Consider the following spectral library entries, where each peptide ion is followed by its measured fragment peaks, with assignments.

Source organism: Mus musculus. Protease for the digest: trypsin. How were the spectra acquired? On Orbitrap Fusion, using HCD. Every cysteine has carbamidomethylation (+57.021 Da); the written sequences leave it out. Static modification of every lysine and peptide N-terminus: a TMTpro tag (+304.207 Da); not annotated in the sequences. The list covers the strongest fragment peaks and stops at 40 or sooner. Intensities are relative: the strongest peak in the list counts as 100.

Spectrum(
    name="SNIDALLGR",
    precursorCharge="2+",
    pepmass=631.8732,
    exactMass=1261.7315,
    mz=[529.35,1102.61,1107.63,1101.62,1106.63,1105.63,175.12,734.40,805.44,173.50,1104.63,1100.63,451.32,918.52,110.07,385.26,506.29,1090.61,230.17,120.08,173.51,1089.62,1084.59,102.06,158.09,227.10,345.23,1033.58,747.46,1088.62,323.23,305.22,328.20,367.70,232.14,644.37,215.11,408.72,871.50,159.09],
    int=[100,77,76,62,56,52,40,39,37,36,26,21,21,18,16,14,14,12,11,11,11,10,10,10,9,9,9,9,9,8,8,8,8,8,8,7,7,6,6,6],
    ann=["y(5)+","","","","","","y(1)+","b(4)+","b(5)+","","","","","b(6)+","","","b(2)+","","","","","","","","y(1)-NH3+","","y(3)+","","","","","whole tag","y(3)-NH3+","","y(2)+","y(6)+","y(2)-NH3+","","y(8)+",""]
)
ID confidence: almost certain

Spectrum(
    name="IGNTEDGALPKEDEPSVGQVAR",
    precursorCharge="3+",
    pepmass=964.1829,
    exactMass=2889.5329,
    mz=[942.50,858.47,813.46,979.04,173.50,1365.71,173.49,934.48,1175.63,1715.93,1062.54,418.30,1186.57,230.17,1039.56,175.12,305.22,975.03,1365.21,390.31,819.45,1358.71,589.36,991.50,1057.53,690.40,1036.55,476.91,1618.81,1680.12,1237.12,723.15,1492.87,476.99,774.44,610.58,1329.69,377.86,451.32,254.77],
    int=[100,100,81,70,63,60,56,52,43,43,40,38,33,32,31,31,30,29,28,26,22,20,20,19,18,17,17,16,16,15,15,15,15,15,14,14,13,13,13,12],
    ann=["y(9)+","y(13)++","y(8)+","y(16)++","","","","b(6)+","b(9)+","y(13)+","b(8)+","b(1)+","y(11)+","","b(14)++","y(1)+","whole tag","b(13)++","","a(1)+","b(5)+","b(21)++","b(3)+","b(7)+","y(10)+","","y(17)++","","","","y(21)++","","","","int(PKED)","","","","",""]
)
ID confidence: almost certain